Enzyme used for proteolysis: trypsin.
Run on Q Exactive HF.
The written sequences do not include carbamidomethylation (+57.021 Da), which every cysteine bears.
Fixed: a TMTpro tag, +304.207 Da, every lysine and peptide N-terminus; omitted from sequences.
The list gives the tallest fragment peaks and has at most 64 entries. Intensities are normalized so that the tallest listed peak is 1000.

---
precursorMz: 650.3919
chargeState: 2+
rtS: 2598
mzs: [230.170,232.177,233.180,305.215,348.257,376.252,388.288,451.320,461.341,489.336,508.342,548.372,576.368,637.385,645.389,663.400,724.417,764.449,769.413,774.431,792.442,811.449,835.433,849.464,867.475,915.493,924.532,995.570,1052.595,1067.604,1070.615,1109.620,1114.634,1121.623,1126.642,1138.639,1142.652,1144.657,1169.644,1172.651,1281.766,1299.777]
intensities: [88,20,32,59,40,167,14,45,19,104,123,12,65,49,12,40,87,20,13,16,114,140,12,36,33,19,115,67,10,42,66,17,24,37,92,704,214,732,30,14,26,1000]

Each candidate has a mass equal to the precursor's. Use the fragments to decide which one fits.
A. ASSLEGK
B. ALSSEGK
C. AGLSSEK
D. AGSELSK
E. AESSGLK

Option B, ALSSEGK.

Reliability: 99%
Assigned peaks:
  305.215 whole tag
  348.257 a1+
  376.252 b1+
  451.320 y1+
  461.341 a2+
  489.336 b2+
  508.342 y2+
  548.372 a3+
  576.368 b3+
  637.385 y3+
  645.389 b4-H2O+
  663.400 b4+
  724.417 y4+
  764.449 a5+
  774.431 b5-H2O+
  792.442 b5+
  811.449 y5+
  849.464 b6+
  924.532 y6+
  1299.777 precursor+